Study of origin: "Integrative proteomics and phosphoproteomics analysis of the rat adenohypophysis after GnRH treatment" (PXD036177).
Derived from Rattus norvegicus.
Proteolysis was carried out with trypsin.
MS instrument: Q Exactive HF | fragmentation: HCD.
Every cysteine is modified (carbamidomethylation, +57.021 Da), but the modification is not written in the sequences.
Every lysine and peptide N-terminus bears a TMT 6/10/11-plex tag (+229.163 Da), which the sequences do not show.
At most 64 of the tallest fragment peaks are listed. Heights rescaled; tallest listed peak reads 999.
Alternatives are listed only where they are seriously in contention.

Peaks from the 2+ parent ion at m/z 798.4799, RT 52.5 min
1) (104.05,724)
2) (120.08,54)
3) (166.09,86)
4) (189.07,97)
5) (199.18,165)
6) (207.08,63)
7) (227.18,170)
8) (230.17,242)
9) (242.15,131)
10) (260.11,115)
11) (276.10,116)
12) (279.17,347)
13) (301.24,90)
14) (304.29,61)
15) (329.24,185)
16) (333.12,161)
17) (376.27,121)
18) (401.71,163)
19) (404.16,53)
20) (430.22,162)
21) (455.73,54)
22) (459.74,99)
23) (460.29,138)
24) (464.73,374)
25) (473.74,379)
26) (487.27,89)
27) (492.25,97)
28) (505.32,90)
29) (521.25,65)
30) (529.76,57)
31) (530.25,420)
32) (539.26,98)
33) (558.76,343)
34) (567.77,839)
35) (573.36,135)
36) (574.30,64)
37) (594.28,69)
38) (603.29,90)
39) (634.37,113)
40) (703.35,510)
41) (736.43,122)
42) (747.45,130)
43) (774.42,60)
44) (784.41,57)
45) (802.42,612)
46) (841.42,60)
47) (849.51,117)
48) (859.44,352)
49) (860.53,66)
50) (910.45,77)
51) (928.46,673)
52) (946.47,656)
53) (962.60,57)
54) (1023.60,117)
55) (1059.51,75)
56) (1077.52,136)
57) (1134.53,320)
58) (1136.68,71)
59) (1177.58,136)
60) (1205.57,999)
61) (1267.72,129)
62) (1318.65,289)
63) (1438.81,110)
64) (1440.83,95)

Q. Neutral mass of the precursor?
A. The m/z less the proton mass (1.00728), all multiplied by 2, is 1594.945 Da.

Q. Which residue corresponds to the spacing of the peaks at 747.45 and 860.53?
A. Subtraction gives 113.08, which matches the residue mass of leucine or isoleucine (L/I) (113.08).

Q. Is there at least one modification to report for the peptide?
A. No.

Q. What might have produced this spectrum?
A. VMLYLLEEK
Confidence in the match: firm, 99%

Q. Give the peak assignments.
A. 104.05 (Imm-M), 230.17 (whole tag), 301.24 (a1+), 329.24 (b1+), 376.27 (y1+), 460.29 (b2+), 505.32 (y2+), 573.36 (b3+), 634.37 (y3+), 736.43 (b4+), 747.45 (y4+), 849.51 (b5+), 860.53 (y5+), 962.60 (b6+), 1023.60 (y6+), 1136.68 (y7+), 1267.72 (y8+)

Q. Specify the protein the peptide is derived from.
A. Huntingtin-associated protein 1 (Hap1, P54256), residues 149 to 157.

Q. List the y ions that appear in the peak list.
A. y1, y2, y3, y4, y5, y6, y7 and y8.

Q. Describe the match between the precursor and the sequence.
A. With a calculated m/z of 798.4778, the error comes to +2.7 ppm.

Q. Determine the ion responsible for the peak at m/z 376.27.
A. The ion y1+ accounts for m/z 376.27: the last residue (K), charge 1+.